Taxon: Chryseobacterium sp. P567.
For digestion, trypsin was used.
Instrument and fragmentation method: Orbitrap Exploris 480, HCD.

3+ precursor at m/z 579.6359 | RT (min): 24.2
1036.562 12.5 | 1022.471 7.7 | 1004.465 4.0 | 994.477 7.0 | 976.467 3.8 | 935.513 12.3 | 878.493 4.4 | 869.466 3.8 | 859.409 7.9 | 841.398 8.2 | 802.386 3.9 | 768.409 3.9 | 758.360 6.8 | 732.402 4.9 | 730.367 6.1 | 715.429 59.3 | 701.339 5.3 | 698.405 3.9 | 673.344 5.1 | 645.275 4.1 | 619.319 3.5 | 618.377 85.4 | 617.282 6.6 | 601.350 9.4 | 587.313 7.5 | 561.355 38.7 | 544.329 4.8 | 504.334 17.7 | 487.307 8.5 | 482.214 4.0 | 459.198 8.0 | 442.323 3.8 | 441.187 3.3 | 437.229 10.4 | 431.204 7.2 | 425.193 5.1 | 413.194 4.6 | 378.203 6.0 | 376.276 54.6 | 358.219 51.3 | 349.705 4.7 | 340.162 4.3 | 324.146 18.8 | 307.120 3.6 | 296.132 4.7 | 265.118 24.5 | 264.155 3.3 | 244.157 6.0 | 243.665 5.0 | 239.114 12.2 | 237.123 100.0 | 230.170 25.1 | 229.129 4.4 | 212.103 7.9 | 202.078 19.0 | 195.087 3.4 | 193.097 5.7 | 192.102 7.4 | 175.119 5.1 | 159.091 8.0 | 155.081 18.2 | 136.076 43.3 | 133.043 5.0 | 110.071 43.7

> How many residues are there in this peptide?
It has 13 residues.

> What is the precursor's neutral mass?
The neutral mass is 1735.886 Da, from (m/z − 1.00728) × 3.

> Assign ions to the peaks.
237.123: a2 | 618.377: y4 | 715.429: y5 | 376.276: y1 | 358.219: y5^2+ | 110.071: Imm-H | 136.076: Imm-Y | 561.355: y3 | 230.170: intact tag | 265.118: b2 | 324.146: int. WH | 155.081: int. PG | 504.334: y2 | 1036.562: y8 | 935.513: y7 | 239.114: int. HT | 437.229: int. IWH | 601.350: y4-NH3 | 487.307: y2-NH3 | 841.398: b7-H2O | 159.091: Imm-W | 459.198: int. HTGY | 859.409: b7 | 212.103: int. PGG | 1022.471: b8 | 587.313: y9^2+ | 994.477: a8 | 617.282: b11^2+ | 378.203: b3 | 244.157: y2-NH3^2+ | 701.339: b5 | 673.344: a5 | 425.193: int. WHT | 544.329: y3-NH3 | 349.705: y5-NH3^2+ | 878.493: y6 | 340.162: int. PGGQ | 1004.465: b8-H2O | 482.214: int. WHTG | 698.405: y5-NH3 | 802.386: b6

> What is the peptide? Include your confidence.
TYIWHTGYPGGQK[+229.1629] (very strong)

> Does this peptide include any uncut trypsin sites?
It has none.

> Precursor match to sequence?
The m/z calculates to 579.6368, so the error is -1.5 ppm.

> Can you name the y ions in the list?
y1, y2, y3, y4, y5, y6, y7, y8 and y9.

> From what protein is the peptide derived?
Large ribosomal subunit protein uL13 (rplM, A0AAD0YWB1, Chryseobacterium indologenes), residues 78 to 90 (other genes whose proteins hold it: 1).